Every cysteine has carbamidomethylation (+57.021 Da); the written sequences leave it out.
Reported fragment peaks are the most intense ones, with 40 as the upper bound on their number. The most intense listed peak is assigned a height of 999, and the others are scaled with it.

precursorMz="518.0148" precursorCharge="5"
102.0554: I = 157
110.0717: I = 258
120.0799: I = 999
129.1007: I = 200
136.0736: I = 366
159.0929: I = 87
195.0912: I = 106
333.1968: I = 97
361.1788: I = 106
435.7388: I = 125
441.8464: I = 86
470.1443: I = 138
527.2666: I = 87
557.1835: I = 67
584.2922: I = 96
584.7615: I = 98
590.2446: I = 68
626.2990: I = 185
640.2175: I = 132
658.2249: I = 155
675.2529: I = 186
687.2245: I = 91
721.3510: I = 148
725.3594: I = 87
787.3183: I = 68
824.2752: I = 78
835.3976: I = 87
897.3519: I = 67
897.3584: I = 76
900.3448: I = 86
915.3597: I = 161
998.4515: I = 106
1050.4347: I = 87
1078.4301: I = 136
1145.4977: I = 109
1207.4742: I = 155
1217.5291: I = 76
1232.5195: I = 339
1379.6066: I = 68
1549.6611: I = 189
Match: HGCDSTKEYEFSM[+15.9949]YNHGGHWK
Probability: 99%
Monoisotopic mass: 2585.0488 Da
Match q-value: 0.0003
Observed mass: 2585.038 Da
Order not shown by the fragments: H1-G2, C3-D4, K7-E8, G18-H19, W20-K21
Fragment matches: 102.0554 is immonium E, 110.0717 is immonium H, 120.0799 is immonium F, 129.1007 is y1-18, 136.0736 is immonium Y, 159.0929 is immonium W, 195.0912 is b2, 333.1968 is y2, 361.1788 is y6(2+), 470.1443 is b4, 527.2666 is y4, 557.1835 is b5, 584.2922 is y5, 640.2175 is b6-18, 658.2249 is b6, 721.3510 is y6, 835.3976 is y7, 897.3519 is b8-18, 915.3597 is b8, 998.4515 is y8, 1050.4347 is y17-17(2+), 1078.4301 is b9, 1145.4977 is y9, 1207.4742 is b10, 1232.5195 is y10, 1379.6066 is y11

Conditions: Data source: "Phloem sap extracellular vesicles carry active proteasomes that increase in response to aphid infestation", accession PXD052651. Sample species: Cucumis melo var. momordica. The sample: material: phloem sap extracellular vesicles. Protein digestion was performed with trypsin. Run on TripleTOF 5600.